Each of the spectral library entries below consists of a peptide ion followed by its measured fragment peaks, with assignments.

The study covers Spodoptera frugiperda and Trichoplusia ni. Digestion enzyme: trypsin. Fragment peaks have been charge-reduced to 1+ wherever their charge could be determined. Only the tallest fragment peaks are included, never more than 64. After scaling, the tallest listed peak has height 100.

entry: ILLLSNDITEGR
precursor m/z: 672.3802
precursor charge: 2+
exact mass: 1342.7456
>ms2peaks
> (1230.676 8.1) = y11
> (1117.586 76.6) = y10
> (1099.557 4.8)
> (1079.520 5.5)
> (1004.501 75.3) = y9
> (987.487 4.0) = y9-H2O 13C
> (986.489 3.9) = y9-H2O
> (966.435 5.7)
> (891.418 100.0) = y8
> (874.402 5.0)
> (873.407 1.1) = y8-H2O
> (804.385 20.9) = y7
> (690.346 8.6) = y6
> (584.313 1.0)
> (575.316 17.5) = y5
> (502.756 1.7) = y9++
> (462.230 9.0) = y4
> (430.192 1.5) = int LSND
> (425.352 1.0)
> (361.187 1.6) = y3
> (340.260 22.3) = b3
> (317.109 1.0) = int SND
> (314.210 1.5) = int LLS
> (302.099 3.0)
> (295.239 3.4)
> (265.119 4.6)
> (237.123 9.7)
> (232.141 6.8) = y2
> (227.176 66.8) = b2
> (201.124 2.8) = int LS
> (199.181 48.6) = a2
> (187.071 1.1) = int EG
> (147.113 1.5)
> (136.077 1.1)
> (129.103 1.5)
Confidence: secure, 99%

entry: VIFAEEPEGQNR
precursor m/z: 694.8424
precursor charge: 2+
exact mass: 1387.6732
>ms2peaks
> (1388.616 66.2)
> (1370.596 29.4)
> (1344.584 24.2)
> (1260.510 39.0)
> (1176.532 78.1) = y10
> (1124.546 15.6)
> (1029.464 47.9) = y9
> (958.420 49.8) = y8
> (830.370 4.2)
> (829.383 29.3) = y7
> (815.687 3.7)
> (700.337 100.0) = y6
> (683.309 5.2) = y6-NH3
> (677.806 4.0)
> (621.751 4.7)
> (609.746 3.7)
> (601.225 3.3)
> (482.625 3.0)
> (474.242 15.9) = y4
> (360.230 12.7) = b3
> (350.674 5.3) = y6++
> (348.157 6.4) = int FAE
> (286.176 3.4)
> (284.197 4.8)
> (266.123 6.2)
> (219.113 13.9) = int FA
> (213.646 2.8)
> (213.160 26.3) = b2
> (199.070 3.4)
> (185.165 38.7) = a2
> (178.212 18.4)
> (175.118 3.4) = y1
> (171.113 3.9)
> (170.591 2.5)
> (143.118 10.9)
> (128.070 2.1)
> (120.081 13.3) = F immonium
Confidence: secure, 99%